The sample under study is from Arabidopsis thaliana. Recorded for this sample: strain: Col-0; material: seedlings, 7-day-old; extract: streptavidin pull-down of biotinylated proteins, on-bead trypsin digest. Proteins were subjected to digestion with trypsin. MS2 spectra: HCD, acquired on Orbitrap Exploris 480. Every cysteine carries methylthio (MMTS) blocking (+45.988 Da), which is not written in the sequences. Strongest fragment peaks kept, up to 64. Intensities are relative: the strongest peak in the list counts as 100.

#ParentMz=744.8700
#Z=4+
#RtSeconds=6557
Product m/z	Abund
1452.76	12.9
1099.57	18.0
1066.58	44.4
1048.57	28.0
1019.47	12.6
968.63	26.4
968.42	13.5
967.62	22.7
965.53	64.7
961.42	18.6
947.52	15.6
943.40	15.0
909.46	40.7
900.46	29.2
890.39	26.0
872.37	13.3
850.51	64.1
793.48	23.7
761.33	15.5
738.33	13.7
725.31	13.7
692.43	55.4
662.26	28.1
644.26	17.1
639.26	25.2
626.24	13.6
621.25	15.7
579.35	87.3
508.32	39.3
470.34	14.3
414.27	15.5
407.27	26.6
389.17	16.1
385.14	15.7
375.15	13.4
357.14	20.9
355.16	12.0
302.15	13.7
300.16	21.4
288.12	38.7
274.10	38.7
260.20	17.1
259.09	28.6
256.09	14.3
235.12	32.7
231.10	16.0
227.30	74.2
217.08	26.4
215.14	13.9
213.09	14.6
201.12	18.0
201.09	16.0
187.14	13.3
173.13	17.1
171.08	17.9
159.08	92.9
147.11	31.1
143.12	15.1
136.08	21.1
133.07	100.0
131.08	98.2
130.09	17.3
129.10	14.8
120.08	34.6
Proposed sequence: SAETGDTVEAVVPHMGESITDGTLATFLK
Match probability: 99%
Could also be: none in contention
Molecular formula: C128H206N32O47S | Explained intensity: 72% | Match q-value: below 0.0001 | Precursor neutral mass: 2975.451 Da | Residues whose order the peaks leave open: S1-A2, G5-T7, E9-A10, P13-M15, G16-I19
Peak identities: 120.08 Imm-F, 129.10 y1-H2O, 130.09 y1-NH3, 131.08 a2, 147.11 y1, 159.08 b2, 173.13 internal-TV-CO, 187.14 internal-IT-CO, 201.09 internal-AE, 201.12 internal-TV, 213.09 internal-ET-H2O, 215.14 internal-IT, 217.08 internal-DT, 231.10 internal-ET, 235.12 internal-PH, 256.09 internal-TGD-H2O, 260.20 y2, 274.10 internal-TGD, 288.12 b3, 300.16 internal-VEA, 375.15 internal-TGDT, 389.17 b4, 407.27 y3, 508.32 y4, 579.35 y5, 639.26 internal-PHMGES, 644.26 b7-H2O, 662.26 b7, 692.43 y6, 761.33 b8, 793.48 y7, 850.51 y8, 872.37 b9-H2O, 900.46 y17-H2O^2, 909.46 y17^2, 943.40 b10-H2O, 947.52 y9-H2O, 961.42 b10, 965.53 y9, 1048.57 y10-H2O, 1066.58 y10, 1099.57 y21-H2O^2, 1452.76 y14